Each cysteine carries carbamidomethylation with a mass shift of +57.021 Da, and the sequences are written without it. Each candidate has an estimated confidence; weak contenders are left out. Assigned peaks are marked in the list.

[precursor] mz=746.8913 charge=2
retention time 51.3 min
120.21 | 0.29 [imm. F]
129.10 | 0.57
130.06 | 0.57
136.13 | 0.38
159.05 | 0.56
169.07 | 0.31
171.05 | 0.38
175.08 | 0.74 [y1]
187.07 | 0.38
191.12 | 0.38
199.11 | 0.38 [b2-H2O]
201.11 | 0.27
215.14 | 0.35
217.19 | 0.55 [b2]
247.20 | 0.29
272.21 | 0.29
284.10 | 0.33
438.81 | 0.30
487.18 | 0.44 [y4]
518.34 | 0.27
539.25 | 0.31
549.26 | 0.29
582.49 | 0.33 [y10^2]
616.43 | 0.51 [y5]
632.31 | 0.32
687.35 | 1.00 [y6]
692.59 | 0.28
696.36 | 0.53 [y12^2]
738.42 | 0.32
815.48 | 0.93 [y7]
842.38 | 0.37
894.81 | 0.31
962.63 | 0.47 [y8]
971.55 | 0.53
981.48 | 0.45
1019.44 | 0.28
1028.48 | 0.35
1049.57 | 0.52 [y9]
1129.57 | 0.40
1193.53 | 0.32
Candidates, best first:
#1 TDLNSFKAELAQR: 99%
Mods: none | Chemical formula: C64H105N19O22 | Calculated mass: 1491.7682 Da | Precursor mass error: -0.1 ppm | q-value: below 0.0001

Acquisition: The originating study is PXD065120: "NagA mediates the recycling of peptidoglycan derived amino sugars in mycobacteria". The specimen is from Mycolicibacterium smegmatis. Sample details: material: whole cells; medium: Middlebrook 7H9; time: mid-exponential phase (OD600 0.8); genotype: wild type. The peptides result from digestion with trypsin. Instrument of acquisition: Orbitrap Fusion. Fragment masses are of low resolution, good to about 0.5 m/z.